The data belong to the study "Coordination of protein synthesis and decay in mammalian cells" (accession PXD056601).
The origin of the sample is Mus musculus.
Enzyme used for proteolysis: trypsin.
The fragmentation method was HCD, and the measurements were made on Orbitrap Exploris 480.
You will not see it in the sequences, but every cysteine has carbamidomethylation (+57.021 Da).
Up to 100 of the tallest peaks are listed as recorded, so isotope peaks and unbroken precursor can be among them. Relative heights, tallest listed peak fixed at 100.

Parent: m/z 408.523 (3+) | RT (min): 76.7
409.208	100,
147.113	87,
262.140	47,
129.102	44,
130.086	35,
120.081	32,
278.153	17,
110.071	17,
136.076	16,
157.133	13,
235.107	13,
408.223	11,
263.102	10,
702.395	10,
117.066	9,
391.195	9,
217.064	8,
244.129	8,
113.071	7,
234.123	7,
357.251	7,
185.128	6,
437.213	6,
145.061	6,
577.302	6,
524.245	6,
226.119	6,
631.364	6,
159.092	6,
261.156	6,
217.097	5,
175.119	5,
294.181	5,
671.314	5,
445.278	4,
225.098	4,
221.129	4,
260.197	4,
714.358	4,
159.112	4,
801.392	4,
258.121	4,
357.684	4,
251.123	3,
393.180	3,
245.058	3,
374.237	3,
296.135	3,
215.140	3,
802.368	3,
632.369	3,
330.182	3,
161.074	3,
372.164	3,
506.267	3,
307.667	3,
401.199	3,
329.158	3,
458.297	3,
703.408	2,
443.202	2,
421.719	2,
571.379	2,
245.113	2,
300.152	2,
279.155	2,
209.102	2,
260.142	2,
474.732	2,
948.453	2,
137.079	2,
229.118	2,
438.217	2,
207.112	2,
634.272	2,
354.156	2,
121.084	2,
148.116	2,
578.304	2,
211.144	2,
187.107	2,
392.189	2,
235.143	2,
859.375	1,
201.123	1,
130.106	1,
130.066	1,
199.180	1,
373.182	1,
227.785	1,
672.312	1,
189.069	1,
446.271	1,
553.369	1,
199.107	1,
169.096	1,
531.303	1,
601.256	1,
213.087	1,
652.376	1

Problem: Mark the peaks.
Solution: {"110.071": "H immonium", "117.066": "a2", "120.081": "F immonium", "121.084": "F immonium isotope", "129.102": "y1-18", "130.086": "y1-17", "130.106": "y1-18 isotope", "145.061": "b2", "147.113": "y1", "148.116": "y1 isotope", "260.142": "y2-18", "278.153": "y2", "279.155": "y2 isotope", "296.135": "internal-SHA", "354.156": "internal-FSH-18", "357.684": "y6^2", "372.164": "internal-FSH", "393.180": "y3", "401.199": "y7^2", "437.213": "internal-HALD", "438.217": "internal-HALD isotope", "443.202": "internal-FSHA", "474.732": "y8^2", "506.267": "y4", "577.302": "y5", "578.304": "y5 isotope", "714.358": "y6", "801.392": "y7", "948.453": "y8"}

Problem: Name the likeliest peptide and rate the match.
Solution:
1. SGMFSHALDMK (0.99)

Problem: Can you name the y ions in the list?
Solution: y1, y2, y3, y4, y5, y6, y7 and y8.

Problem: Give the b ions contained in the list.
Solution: b2.